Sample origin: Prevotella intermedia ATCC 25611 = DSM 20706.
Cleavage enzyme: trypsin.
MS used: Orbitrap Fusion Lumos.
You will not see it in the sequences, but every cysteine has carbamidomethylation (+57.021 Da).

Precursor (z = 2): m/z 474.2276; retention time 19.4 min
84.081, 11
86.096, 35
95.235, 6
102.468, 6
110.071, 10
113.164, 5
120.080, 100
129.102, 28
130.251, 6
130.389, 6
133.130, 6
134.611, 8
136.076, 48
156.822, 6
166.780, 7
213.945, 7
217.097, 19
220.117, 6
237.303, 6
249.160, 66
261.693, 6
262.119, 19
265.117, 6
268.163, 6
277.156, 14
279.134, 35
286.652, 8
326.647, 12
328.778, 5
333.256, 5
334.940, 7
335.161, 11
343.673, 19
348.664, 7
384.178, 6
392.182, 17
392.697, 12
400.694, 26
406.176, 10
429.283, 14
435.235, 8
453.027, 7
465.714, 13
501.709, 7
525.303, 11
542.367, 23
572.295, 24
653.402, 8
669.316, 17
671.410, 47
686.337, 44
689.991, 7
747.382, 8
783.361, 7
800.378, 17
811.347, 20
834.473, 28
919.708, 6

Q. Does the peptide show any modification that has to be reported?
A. Nope.

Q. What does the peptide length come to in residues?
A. Length: 7 residues.

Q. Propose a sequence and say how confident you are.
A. FNNHRPY [95%]

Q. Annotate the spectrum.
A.
ion	m/z
imm H	110.071
imm F	120.080
imm Y	136.076
b2	262.119
y2	279.134
y4(2+)	286.652
b5(2+)	335.161
y5(2+)	343.673
y6-NH3(2+)	392.182
y6(2+)	400.694
y3	435.235
precursor-NH3(2+)	465.714
y4	572.295
b5	669.316
y5	686.337
y6-NH3	783.361
y6	800.378